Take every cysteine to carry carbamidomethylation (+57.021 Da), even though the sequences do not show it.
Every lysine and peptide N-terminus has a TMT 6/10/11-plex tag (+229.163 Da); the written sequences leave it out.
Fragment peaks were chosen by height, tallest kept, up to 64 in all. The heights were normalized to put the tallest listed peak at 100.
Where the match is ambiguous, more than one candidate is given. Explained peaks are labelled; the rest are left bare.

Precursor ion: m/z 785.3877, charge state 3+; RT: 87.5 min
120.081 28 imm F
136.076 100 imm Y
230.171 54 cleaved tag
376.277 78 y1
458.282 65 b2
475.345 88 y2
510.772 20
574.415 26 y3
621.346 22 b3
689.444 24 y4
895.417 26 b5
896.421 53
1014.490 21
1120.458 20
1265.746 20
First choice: LDYCNFETYTEDVVK
Assignment confidence: very high, 99%
Formula: C100[13C]8H162N20[15N]2O34S
Theoretical neutral mass: 2353.1554 Da
Error: -6.0 ppm
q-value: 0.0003
Organism: Danio rerio
Observed mass: 2353.141 Da

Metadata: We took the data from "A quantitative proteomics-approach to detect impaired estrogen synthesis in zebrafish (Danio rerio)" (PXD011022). The biological material was derived from Danio rerio. Sample details: material: liver; time: 21 days exposure. Peptides were generated by digestion with trypsin. Measured on Q Exactive.